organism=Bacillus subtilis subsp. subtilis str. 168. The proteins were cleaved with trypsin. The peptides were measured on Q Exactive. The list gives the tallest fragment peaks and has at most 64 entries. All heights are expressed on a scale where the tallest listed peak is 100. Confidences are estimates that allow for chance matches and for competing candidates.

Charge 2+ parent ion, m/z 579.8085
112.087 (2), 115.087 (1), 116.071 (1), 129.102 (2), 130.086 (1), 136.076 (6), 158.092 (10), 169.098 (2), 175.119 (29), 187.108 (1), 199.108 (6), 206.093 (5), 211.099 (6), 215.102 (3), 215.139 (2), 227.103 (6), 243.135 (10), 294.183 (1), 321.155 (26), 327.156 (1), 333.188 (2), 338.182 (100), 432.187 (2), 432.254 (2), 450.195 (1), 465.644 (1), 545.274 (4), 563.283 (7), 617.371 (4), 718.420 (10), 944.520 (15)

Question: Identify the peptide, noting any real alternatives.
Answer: VDPETGKVTGR - 99%

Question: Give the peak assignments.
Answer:
y1 175.119
y3 333.188
y4 432.254
y6 617.371
y7 718.420
y9 944.520
b2 215.102
y1-NH3 158.092
a2 187.108
immonium R-NH3 112.087

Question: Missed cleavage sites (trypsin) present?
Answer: The enzyme failed to cut after K7, giving a count of 1.

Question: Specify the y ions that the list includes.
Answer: y1, y3, y4, y6, y7 and y9.

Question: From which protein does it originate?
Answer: DNA-directed RNA polymerase subunit beta (rpoB, P37870), residues 550 to 560.

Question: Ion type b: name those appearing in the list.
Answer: b2.